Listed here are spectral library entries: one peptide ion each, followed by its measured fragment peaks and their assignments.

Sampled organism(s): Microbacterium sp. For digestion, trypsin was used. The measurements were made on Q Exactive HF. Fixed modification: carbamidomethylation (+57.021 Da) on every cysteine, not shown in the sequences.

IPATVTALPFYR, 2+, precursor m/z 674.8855
{169.097, 26} <int. PA>, {211.143, 26} <b2>, {270.145, 24} <int. PAT>, {302.599, 26}, {369.215, 13} <int. PATV>, {582.303, 69} <y4>, {766.427, 24} <y6>, {867.469, 100} <y7>
{966.546, 40} <y8>, {1067.595, 61} <y9>, {1138.616, 41} <y10>
How sure: 0.99